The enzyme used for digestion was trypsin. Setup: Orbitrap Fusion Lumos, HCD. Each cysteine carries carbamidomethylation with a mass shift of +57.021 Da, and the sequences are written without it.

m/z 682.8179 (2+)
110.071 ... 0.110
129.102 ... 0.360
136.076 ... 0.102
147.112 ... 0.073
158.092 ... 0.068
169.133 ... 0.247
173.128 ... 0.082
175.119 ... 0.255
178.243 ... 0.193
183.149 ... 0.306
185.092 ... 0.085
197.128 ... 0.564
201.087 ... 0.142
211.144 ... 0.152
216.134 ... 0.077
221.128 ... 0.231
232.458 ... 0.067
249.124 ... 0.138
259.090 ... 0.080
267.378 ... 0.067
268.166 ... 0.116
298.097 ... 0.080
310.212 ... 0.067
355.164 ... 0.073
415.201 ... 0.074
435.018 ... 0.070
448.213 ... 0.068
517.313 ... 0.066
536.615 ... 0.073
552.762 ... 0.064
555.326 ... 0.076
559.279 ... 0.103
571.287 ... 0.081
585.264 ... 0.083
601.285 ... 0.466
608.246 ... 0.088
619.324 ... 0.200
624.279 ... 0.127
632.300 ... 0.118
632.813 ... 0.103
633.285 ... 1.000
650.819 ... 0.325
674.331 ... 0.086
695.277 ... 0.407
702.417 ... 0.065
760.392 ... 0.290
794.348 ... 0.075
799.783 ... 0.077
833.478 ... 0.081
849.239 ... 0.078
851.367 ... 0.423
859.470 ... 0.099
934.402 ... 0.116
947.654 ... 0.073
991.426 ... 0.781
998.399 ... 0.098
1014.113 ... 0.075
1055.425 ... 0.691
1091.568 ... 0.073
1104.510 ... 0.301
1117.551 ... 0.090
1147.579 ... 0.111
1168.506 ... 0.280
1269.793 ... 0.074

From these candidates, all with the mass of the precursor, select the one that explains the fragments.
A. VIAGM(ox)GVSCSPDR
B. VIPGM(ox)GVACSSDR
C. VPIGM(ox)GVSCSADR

Answer: C

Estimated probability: 99%
Ion assignments:
- y1+, 175.119
- y4+, 448.213
- y5+, 608.246
- y6+, 695.277
- y7+, 794.348
- y8+, 851.367
- y9+, 998.399
- y10+, 1055.425
- y11+, 1168.506
- y12++, 633.285
- b2+, 197.128
- b3+, 310.212
- b6+, 571.287
- y1-NH3+, 158.092
- y9-CH4SO+, 934.402
- y10-CH4SO+, 991.426
- y11-CH4SO+, 1104.510
- y12-CH4SO++, 601.285
- y12-H2O++, 624.279
- a2+, 169.133
- precursor-CH4SO++, 650.819
- internal-PIG, 268.166
- internal-PIGM(ox), 415.201